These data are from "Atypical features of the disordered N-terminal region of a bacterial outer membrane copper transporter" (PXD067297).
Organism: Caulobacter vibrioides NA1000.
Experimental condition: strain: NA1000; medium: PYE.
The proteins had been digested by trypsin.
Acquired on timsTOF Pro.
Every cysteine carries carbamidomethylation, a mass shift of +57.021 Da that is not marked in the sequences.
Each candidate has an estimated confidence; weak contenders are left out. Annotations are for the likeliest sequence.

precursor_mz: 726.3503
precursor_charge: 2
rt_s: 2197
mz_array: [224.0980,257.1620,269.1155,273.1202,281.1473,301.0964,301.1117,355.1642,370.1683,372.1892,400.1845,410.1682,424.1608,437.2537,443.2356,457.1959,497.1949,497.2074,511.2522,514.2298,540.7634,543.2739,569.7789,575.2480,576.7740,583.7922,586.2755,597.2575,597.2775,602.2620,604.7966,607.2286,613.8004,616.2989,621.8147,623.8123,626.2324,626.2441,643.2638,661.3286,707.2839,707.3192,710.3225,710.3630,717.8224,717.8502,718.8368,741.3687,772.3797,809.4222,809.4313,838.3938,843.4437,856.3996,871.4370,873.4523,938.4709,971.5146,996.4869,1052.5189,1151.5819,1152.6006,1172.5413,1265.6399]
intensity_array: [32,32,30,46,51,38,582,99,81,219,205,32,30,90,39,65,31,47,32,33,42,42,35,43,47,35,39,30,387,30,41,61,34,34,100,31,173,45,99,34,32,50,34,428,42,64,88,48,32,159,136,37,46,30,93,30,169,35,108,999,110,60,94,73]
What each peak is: a3+ 273.1202; y2+ 281.1473; b3+ 301.1117; b4+ 400.1845; y3+ 437.2537; b5+ 457.1959; b6-NH3+ 497.1949; b6+ 514.2298; b11++ 586.2755; y4+ 597.2775; b7-NH3+ 626.2441; b7+ 643.2638; y5+ 710.3630; prec-NH3++ 717.8224; y6+ 809.4313; b9-NH3+ 838.3938; y7+ 938.4709; y9+ 1052.5189; y10+ 1151.5819; y11+ 1265.6399
Proposed sequence: DANVGGEVLCRVY
ID confidence: firm, 99%
Modifications: only the fixed ones; Intensity explained: 59%; Bond coverage: 10 of 12; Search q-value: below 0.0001